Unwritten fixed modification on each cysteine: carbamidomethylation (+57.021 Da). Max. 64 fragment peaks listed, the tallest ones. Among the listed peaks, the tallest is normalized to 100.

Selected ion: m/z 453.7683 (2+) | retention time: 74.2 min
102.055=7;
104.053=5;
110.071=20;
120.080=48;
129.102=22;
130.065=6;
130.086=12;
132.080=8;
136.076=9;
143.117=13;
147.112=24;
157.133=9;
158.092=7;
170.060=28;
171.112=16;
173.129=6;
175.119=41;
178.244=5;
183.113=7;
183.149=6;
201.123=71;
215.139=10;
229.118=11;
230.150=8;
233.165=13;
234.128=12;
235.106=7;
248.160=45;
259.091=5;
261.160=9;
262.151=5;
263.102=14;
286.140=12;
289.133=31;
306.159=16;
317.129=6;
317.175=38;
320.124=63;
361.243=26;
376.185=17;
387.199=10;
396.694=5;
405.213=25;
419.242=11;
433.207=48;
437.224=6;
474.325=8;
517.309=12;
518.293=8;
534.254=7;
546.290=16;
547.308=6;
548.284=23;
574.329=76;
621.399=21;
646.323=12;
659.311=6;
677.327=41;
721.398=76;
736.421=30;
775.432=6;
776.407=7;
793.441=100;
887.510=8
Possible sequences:
1. LGDFLITK (probable, 85%)
2. IGDFLITK (outside chance, 15%)
Mass alone cannot separate the I and L versions.
Theoretical neutral mass: 905.5222 Da | Mass error: -0.2 ppm | Bonds covered: 7 of 7
Explained peaks (top candidate): 147.112 y1; 248.160 y2; 361.243 y3; 474.325 y4; 621.399 y5; 736.421 y6; 793.441 y7; 171.112 b2; 286.140 b3; 433.207 b4; 546.290 b5; 129.102 y1-H2O; 130.086 y1-NH3; 230.150 y2-H2O; 775.432 y7-H2O; 143.117 a2; 405.213 a4; 518.293 a5; 320.124 int. GDF; 376.185 int. DFL; 120.080 F immonium

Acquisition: Conditions of this sample: organism: Cuerna striata; material: spermatostyles (pooled from several males); extract: SDS-PAGE gel slice, in-gel tryptic digest; fraction: gel slice 2. Proteolysis was carried out with trypsin. The instrument used was Orbitrap Fusion Lumos.